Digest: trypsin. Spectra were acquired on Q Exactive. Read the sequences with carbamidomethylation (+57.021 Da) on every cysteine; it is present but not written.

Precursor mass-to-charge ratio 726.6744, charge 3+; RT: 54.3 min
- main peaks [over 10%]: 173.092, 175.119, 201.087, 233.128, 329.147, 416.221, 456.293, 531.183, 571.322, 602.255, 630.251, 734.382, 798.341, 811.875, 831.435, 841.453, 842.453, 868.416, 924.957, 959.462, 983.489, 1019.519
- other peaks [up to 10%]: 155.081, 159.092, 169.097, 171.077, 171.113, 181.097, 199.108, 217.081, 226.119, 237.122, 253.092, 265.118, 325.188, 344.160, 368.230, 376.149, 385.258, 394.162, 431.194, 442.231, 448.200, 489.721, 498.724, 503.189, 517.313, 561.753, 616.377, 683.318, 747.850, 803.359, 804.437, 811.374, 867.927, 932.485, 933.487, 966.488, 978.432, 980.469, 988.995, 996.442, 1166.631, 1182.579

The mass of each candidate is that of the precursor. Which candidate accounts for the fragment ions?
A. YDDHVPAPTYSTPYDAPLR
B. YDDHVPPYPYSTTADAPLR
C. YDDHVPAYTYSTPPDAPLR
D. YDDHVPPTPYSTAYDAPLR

Pick A, YDDHVPAPTYSTPYDAPLR. The matched b and y ions number 16 for A, 6 for B, 7 for C and 7 for D.

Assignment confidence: confident
Matched peaks:
- 169.097: int. PA
- 171.113: int. PT-CO
- 175.119: y1
- 181.097: int. PT-H2O
- 199.108: int. PT
- 237.122: int. TY-CO
- 253.092: int. DH
- 265.118: int. TY
- 368.230: y3-NH3
- 376.149: int. PYD
- 385.258: y3
- 416.221: y7++
- 448.200: b8++
- 456.293: y4
- 489.721: b9-H2O++
- 498.724: b9++
- 503.189: a4
- 531.183: b4
- 571.322: y5
- 602.255: a5
- 630.251: b5
- 734.382: y6
- 798.341: b7
- 831.435: y7
- 932.485: y8
- 933.487: y8 isotope
- 978.432: b9-H2O
- 996.442: b9
- 1019.519: y9
- 1182.579: y10